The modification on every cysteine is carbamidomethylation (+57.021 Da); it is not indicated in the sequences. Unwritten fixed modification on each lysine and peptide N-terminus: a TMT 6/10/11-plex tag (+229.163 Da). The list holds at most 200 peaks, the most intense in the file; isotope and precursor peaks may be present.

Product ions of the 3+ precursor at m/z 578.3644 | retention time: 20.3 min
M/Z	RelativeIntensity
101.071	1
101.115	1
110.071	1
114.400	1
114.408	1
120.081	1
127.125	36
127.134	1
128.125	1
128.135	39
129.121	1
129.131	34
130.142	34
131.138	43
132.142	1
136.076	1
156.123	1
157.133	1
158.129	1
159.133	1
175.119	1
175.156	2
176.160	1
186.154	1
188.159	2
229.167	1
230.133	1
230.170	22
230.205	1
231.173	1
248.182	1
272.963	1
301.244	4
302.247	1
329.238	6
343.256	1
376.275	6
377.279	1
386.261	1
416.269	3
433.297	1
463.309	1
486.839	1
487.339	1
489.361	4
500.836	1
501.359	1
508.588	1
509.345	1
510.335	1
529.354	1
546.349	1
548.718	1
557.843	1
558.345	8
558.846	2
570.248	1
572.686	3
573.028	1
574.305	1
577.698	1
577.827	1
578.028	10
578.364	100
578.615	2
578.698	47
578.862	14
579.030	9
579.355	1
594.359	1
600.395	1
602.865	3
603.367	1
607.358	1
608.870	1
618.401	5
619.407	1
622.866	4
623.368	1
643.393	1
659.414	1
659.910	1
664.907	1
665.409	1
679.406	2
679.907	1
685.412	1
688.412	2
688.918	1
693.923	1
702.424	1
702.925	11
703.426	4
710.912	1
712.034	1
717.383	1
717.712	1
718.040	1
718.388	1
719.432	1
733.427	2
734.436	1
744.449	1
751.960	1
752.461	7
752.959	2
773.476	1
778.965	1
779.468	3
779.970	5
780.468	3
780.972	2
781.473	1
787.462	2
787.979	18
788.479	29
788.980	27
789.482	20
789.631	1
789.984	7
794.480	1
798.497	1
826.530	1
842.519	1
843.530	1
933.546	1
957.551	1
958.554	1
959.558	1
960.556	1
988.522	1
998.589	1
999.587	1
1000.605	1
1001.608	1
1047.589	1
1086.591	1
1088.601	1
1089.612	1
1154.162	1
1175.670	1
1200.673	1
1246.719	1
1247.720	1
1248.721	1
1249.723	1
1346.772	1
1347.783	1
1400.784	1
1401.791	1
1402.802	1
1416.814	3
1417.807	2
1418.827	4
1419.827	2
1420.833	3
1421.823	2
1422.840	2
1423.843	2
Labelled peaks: 127.125 reporter ion, 127.134 reporter ion, 128.125 reporter ion, 128.135 reporter ion, 129.131 reporter ion, 130.142 reporter ion, 131.138 reporter ion, 132.142 reporter ion isotope, 230.170 intact tag, 231.173 intact tag isotope, 301.244 a1, 302.247 a1 isotope, 329.238 b1, 376.275 y1, 377.279 y1 isotope, 416.269 b2, 489.361 y2, 500.836 b5++, 501.359 a3, 529.354 b3, 558.345 b6++, 558.846 b6++ isotope, 572.686 precursor-NH3+++, 578.364 precursor+++, 578.698 precursor+++ isotope, 579.030 precursor+++ 2nd isotope, 594.359 y6-NH3++, 600.395 y3-H2O, 602.865 y6++, 603.367 y6++ isotope, 618.401 y3, 619.407 y3 isotope, 622.866 b7++, 623.368 b7++ isotope, 643.393 b4, 659.414 y7++, 659.910 y7++ isotope, 679.406 b8++, 679.907 b8++ isotope, 693.923 y8-H2O++, 702.925 y8++, 703.426 y8++ isotope, 733.427 y4, 734.436 y4 isotope
Peptide: VSINKDELK
Match probability: 99%
Modifications: only the fixed ones
Monoisotopic mass: 1732.0703 Da
Backbone bonds with an ion: 8 of 8
Source protein: Negative elongation factor complex member C/D (NELFCD, Q5ZIQ8)
Location: 369-377
Organism: Gallus gallus
Observed mass: 1732.071 Da
Residues the ladder does not order: none

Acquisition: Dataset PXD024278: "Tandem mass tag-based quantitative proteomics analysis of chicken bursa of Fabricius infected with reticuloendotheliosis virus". The sample material stems from Gallus gallus. The sample: strain: specific-pathogen-free chicken; material: bursa of Fabricius; fraction: 5. Enzyme: trypsin. The measurements used Q Exactive Plus as the mass spectrometer and HCD for fragmentation.